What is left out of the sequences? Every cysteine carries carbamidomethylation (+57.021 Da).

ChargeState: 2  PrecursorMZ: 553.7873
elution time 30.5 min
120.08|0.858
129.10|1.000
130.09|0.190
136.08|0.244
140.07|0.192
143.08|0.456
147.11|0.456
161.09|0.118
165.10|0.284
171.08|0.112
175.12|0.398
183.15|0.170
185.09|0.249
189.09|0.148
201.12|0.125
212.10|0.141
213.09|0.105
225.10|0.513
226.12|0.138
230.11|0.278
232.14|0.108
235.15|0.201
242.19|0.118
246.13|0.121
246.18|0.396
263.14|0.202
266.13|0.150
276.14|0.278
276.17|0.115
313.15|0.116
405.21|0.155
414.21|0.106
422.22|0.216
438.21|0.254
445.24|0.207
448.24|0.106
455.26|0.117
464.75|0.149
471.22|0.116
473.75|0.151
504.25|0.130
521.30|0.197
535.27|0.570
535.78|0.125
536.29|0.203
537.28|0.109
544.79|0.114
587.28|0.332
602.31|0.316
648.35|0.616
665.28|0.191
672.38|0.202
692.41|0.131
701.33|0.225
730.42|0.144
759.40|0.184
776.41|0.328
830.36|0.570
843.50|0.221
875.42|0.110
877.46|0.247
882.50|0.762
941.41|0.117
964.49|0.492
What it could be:
* AASTQISSDVK - 99%
Molecular formula: C45H79N13O19
Protein: Treacle protein isoform X2 (Tcof1, A0A9J7GTW8)
Position in protein: 963-973
Observed mass: 1105.560 Da
Order not fixed by the main ion series: S8-D9
Peaks accounted for:
ion	m/z
y1-H2O	129.10
y1-NH3	130.09
b2	143.08
y1	147.11
b3-H2O	212.10
b3	230.11
y2	246.18
b4-H2O	313.15
y4	448.24
y9-H2O++	473.75
y5	535.27
p-H2O++	544.79
y6	648.35
y7	776.41
y8	877.46
y9	964.49

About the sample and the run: The biological material was derived from Cricetulus griseus. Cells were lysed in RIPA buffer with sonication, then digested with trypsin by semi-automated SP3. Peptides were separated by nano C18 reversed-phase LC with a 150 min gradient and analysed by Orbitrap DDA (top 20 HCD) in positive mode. Sample conditions: strain: CHO-K1 (monoclonal antibody producing); material: cells; medium: SFM-II; treatment: 37 °C (no shift). Peptides were generated by digestion with trypsin. Acquisition details: instrument Orbitrap Eclipse, fragmentation HCD.